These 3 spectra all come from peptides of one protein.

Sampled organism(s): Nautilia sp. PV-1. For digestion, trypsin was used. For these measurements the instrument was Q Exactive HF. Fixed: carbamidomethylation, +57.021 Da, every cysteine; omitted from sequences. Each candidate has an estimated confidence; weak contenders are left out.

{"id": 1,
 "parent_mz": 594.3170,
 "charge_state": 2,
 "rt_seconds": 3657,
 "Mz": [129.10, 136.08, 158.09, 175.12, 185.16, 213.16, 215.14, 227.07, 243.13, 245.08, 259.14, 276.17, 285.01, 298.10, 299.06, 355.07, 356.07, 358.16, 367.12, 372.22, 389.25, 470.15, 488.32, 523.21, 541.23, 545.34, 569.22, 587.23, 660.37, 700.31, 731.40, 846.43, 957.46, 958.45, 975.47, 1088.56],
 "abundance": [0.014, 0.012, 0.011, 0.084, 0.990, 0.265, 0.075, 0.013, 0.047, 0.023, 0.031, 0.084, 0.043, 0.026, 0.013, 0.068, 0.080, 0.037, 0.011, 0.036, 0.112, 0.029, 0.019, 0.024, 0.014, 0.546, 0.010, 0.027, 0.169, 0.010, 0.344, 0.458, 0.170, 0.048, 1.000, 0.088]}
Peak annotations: 175.12: y1 +R | 276.17: y2 +T | 389.25: y3 +I | 488.32: y4 +V | 545.34: y5 +G | 660.37: y6 +D | 731.40: y7 +A | 846.43: y8 +D | 975.47: y9 +E | 1088.56: y10 +I | 213.16: b2 +VI | 700.31: b7 | 158.09: y1-17 | 259.14: y2-17 | 372.22: y3-17 | 957.46: y9-18 | 958.45: y9-17 | 185.16: a2 | 215.14: internal IT | 227.07: internal ED-18 | 243.13: internal IE | 245.08: internal ED | 358.16: internal IED
What it could be:
1. VIEDADGVITR (secure, 99%)

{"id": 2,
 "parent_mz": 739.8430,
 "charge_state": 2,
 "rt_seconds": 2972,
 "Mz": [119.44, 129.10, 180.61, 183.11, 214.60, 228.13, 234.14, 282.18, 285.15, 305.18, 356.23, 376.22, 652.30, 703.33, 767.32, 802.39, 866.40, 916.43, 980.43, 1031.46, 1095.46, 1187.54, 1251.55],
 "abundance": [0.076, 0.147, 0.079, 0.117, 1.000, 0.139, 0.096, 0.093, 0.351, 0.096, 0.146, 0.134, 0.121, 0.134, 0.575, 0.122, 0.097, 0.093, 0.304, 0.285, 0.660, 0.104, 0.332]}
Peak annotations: 234.14: y2 +SK | 305.18: y3 +A | 376.22: y4 +A | 652.30: y6 +M(+15.99)E | 767.32: y7 +D | 866.40: y8 +V | 980.43: y9 +N | 1095.46: y10 +D | 1251.55: y12 +GV | 228.13: b3 +AGV | 285.15: b4 +G | 129.10: y1-18 | 703.33: y7-64 | 802.39: y8-64 | 916.43: y9-64 | 1031.46: y10-64 | 1187.54: y12-64
What it could be:
1. AGVGVDNVDM(+15.99)EAASK (secure, 99%)

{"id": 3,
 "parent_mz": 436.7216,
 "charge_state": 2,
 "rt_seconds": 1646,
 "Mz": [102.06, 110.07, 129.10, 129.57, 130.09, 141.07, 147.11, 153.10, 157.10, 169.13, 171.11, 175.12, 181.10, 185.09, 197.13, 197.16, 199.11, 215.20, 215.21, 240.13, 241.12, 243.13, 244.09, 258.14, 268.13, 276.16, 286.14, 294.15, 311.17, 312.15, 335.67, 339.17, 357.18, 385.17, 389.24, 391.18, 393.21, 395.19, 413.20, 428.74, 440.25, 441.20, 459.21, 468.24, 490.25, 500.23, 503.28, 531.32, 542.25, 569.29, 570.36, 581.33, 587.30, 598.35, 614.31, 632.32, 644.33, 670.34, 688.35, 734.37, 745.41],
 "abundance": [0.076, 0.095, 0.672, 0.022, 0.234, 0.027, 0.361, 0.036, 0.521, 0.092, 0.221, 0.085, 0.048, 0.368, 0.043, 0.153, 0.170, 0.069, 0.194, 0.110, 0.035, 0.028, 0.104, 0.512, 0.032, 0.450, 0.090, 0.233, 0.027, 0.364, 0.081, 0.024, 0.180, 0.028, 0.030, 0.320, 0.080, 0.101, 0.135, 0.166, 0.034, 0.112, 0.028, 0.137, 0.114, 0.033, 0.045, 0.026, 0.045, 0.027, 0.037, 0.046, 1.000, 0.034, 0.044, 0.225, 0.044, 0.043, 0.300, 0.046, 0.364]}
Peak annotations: 147.11: y1 +K | 276.16: y2 +E | 391.18: y3 +D | 490.25: y4 +V | 587.30: y5 +P | 294.15: y5^2+ | 688.35: y6 +T | 393.21: y7^2+ +P | 185.09: b2 +SP | 286.14: b3 +T | 129.10: y1-18 | 130.09: y1-17 | 569.29: y5-18 | 670.34: y6-18 | 335.67: y6-18^2+ | 268.13: b3-18 | 157.10: a2 | 258.14: a3 | 169.13: internal PV-28 | 171.11: internal PT-28 | 181.10: internal PT-18 | 197.13: internal PV | 199.11: internal PT | 312.15: internal PVD | 413.20: internal TPVD | 441.20: internal PVDE | 102.06: imm(E)
What it could be:
1. SPTPVDEK (secure, 99%)

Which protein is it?
D-3-phosphoglycerate dehydrogenase (serA, B9L9K8, Nautilia profundicola).

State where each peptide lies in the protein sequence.
VIEDADGVITR (39-49), SPTPVDEK (50-57), AGVGVDNVDMEAASK (71-85).

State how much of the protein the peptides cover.
7% coverage, from 34 of 522 residues.